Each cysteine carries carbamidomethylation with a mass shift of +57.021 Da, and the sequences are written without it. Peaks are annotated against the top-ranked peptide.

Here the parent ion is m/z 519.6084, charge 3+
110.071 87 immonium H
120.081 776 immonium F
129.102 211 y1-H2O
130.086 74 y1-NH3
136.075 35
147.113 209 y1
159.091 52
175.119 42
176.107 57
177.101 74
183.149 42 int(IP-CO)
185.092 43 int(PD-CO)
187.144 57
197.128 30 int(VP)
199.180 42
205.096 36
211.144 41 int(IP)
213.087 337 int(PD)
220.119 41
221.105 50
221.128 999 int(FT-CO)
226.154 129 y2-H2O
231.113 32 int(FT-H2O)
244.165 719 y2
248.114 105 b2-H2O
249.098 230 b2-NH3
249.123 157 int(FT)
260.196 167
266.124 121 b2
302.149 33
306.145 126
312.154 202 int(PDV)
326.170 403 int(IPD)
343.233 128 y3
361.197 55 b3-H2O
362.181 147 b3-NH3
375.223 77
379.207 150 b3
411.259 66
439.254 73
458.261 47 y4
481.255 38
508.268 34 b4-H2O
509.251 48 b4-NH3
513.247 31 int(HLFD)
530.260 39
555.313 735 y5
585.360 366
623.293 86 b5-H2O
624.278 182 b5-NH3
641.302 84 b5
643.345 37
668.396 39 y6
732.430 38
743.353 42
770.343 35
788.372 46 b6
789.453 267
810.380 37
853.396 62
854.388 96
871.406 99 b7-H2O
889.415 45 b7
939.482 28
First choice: QHLFDFTIPDVPK [secure, 99%]
Chemical formula: C74H109N17O20
Monoisotopic mass: 1555.8035 Da
Matched intensity: 77%
Cleavages seen: 10 of 12
Observed mass: 1555.803 Da
Order taken from the database: Q1-H2, F4-D5

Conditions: Species in the dataset: Spodoptera frugiperda and Trichoplusia ni. Conditions of this sample: strain: Sf21; material: cells; extract: tryptic peptides, high pH reversed-phase prefractionated; method: MaxQuant Andromeda peak list, HCD FTMS. For digestion, trypsin was used. Fragment m/z values are singly charged equivalents where a charge could be assigned, and as recorded otherwise.